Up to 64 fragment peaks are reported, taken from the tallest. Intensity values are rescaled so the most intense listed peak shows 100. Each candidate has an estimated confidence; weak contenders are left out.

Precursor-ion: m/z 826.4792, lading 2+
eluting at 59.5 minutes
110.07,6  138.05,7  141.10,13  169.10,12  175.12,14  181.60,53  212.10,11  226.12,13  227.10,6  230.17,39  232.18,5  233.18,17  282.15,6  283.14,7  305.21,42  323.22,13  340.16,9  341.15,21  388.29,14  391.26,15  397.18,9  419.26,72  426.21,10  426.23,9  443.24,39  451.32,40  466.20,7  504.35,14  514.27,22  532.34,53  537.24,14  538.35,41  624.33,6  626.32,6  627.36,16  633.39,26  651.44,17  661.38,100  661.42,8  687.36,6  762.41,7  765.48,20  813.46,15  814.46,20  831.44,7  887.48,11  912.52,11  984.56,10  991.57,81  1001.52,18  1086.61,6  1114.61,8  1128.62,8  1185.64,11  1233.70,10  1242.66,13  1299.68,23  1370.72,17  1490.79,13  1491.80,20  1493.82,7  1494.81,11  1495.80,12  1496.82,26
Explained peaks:
227.10	internal EP
305.21	tag ion
341.15	internal PEN
391.26	a1
419.26	b1
451.32	y1
504.35	a2
532.34	b2
538.35	y2
633.39	a3
651.44	y3
661.38	b3
765.48	y4
887.48	b5
991.57	y6
1001.52	b6
1086.61	a7
1114.61	b7
1233.70	y8
Best candidate: [+304.2071]-NLEPENLSK[+304.2071] (99%)
Mods: a TMTpro tag on the N-terminus and a TMTpro tag on K9; Calculated monoisotopic mass: 1650.9438 Da; Intensity explained: 49%; Cleavages seen: 7 of 8; Species: Mus musculus; Observed mass: 1650.944 Da; Order not shown by the fragments: P4-E5

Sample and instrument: The analysed material came from Mus musculus. Sample conditions: material: liver; mixed channels: liver from 8 mouse strains (129S1/SvImJ, A/J, C57BL/6J, CAST/EiJ, NOD/ShiLtJ, NZO/HlLtJ, PWK/PhJ, WSB/EiJ). Digestion enzyme: trypsin. These are HCD spectra acquired on Orbitrap Eclipse.